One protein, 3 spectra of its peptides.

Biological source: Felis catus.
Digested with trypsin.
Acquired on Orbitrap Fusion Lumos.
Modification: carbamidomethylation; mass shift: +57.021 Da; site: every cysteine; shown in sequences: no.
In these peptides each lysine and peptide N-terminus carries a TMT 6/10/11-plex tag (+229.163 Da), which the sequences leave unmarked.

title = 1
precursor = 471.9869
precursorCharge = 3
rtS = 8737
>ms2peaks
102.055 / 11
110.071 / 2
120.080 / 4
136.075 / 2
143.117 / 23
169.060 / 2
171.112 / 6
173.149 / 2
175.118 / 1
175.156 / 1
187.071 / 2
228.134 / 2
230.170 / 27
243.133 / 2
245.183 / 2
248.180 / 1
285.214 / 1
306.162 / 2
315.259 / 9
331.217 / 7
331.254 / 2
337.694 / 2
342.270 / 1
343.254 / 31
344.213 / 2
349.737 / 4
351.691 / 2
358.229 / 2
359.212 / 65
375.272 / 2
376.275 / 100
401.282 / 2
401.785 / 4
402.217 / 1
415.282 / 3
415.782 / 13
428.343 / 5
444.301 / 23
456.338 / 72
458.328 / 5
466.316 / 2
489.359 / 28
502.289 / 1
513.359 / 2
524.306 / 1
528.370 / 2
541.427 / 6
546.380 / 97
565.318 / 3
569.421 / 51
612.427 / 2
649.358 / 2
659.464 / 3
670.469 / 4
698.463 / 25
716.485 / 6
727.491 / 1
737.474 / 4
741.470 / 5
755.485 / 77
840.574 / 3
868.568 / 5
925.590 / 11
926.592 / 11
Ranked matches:
#1 LLIEGLGLK [near certain]
Fragment matches:
ion	m/z
y1	376.275
y2	489.359
y2++	245.183
y3	546.380
y4	659.464
y5	716.485
b1	343.254
b2	456.338
b3	569.421
b4	698.463
b5	755.485
b6	868.568
b7	925.590
y3-H2O	528.370
b5-H2O	737.474
a1	315.259
a2	428.343
a3	541.427
a4	670.469
a5	727.491
a6	840.574
int GL-CO	143.117
int EG-H2O	169.060
int GL	171.112
int EG	187.071
int GLG	228.134
int IE	243.133
E immonium	102.055
intact tag	230.170
b7 isotope	926.592

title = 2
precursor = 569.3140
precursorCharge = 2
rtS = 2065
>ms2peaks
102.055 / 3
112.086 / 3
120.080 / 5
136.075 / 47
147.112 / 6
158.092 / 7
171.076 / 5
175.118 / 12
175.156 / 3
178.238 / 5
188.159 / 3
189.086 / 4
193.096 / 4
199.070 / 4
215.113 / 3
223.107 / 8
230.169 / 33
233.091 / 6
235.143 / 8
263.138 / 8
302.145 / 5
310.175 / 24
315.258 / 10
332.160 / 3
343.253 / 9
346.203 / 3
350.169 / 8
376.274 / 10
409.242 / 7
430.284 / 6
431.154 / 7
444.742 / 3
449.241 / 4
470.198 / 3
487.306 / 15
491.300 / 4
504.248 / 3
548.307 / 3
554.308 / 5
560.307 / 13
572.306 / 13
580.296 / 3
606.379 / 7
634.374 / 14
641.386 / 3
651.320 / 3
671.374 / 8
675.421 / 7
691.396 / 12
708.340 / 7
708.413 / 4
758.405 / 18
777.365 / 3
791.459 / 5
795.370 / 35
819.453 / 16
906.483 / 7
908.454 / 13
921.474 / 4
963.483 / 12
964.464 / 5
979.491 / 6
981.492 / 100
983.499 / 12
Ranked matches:
#1 LSGFGQSGR [near certain]
Fragment matches:
ion	m/z
y1	175.118
y5	504.248
y6	651.320
y7	708.340
y8	795.370
b1	343.253
b2	430.284
b3	487.306
b4	634.374
b5	691.396
b6	819.453
b7	906.483
y1-NH3	158.092
y2-NH3	215.113
y3-NH3	302.145
y8-H2O	777.365
a1	315.258
a4	606.379
a6	791.459
parent-H2O++	560.307
R-NH3 immonium	112.086
F immonium	120.080
intact tag	230.169

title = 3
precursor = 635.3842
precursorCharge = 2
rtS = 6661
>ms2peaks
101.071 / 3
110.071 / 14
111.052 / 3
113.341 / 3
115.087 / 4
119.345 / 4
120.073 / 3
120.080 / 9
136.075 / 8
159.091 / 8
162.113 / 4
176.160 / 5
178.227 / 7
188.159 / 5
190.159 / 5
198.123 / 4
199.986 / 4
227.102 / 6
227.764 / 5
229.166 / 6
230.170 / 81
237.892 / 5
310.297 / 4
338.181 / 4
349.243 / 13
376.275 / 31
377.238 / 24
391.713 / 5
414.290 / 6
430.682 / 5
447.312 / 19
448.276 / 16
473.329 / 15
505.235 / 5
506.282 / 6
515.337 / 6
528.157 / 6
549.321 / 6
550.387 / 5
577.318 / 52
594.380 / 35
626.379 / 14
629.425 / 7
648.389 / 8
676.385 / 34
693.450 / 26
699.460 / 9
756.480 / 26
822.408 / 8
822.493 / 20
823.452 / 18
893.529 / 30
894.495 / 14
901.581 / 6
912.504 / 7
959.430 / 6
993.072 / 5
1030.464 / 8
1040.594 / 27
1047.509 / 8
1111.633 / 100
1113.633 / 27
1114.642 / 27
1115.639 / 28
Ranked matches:
#1 FAEVFAK [near certain]
Fragment matches:
ion	m/z
y1	376.275
y2	447.312
y3	594.380
y4	693.450
y5	822.493
y6	893.529
b1	377.238
b2	448.276
b3	577.318
b4	676.385
b5	823.452
b6	894.495
a1	349.243
a3	549.321
a4	648.389
parent-H2O++	626.379
F immonium	120.080
intact tag	230.170

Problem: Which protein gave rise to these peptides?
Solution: Alpha-methylacyl-CoA racemase (SLC45A2, A0ABI7Y157).

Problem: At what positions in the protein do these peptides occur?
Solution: LSGFGQSGR (107-115), LLIEGLGLK (243-251), FAEVFAK (271-277).

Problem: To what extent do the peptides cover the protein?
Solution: The peptides include 25 of the 362 residues of the protein (7%).